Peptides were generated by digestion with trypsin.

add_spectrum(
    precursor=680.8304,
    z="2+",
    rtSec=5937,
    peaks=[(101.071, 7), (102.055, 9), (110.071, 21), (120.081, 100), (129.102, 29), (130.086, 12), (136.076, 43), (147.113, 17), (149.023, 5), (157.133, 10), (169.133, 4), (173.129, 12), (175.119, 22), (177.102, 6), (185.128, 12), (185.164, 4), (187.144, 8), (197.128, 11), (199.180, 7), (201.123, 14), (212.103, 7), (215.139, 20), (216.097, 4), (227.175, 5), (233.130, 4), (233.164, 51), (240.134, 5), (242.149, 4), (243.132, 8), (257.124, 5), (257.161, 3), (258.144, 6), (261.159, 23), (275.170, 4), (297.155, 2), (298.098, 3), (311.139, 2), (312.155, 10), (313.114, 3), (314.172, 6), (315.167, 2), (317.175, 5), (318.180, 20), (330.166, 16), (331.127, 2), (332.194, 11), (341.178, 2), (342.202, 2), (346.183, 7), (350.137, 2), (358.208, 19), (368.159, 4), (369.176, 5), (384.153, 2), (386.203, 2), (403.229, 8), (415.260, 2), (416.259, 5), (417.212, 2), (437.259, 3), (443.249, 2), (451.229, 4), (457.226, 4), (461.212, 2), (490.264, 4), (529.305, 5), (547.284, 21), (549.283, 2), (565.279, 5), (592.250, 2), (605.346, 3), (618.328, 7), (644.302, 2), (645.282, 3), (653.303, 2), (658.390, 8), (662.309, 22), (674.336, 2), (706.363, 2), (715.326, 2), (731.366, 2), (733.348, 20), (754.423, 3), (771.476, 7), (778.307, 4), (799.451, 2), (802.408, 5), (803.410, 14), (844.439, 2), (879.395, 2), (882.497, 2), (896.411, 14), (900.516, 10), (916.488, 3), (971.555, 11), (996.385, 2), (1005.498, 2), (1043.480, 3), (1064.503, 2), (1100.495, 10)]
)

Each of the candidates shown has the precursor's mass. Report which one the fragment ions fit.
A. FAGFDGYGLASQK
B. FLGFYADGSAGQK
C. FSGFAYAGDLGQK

B
Number of matched b and y ions: 2 for A, 13 for B and 3 for C.

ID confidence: high
Fragment ions: imm F 120.081, a2 233.164, imm Y 136.076, y1-H2O 129.102, b2 261.159, y7 662.309, y6 547.284, b3 318.180, y8 733.348, y1 147.113, y9 896.411, y1-NH3 130.086, y3 332.194, y11 1100.495, y4 403.229, imm Q 101.071, y2-NH3 258.144, internal AGQ 257.124, internal GFY 368.159, y5 490.264, internal GSA 216.097, y2 275.170, y2-H2O 257.161, y10 1043.480, y7-NH3 645.282, internal FY 311.139, y8-H2O 715.326, internal ADGS 331.127, y3-NH3 315.167, y7-H2O 644.302, y9-NH3 879.395, y4-NH3 386.203, internal YAD 350.137
Likely also present: LTDILPSPYPNK [z=2] - b2 215.139, b3 330.166, y3 358.208, b4 443.249, y5 618.328, y7 802.408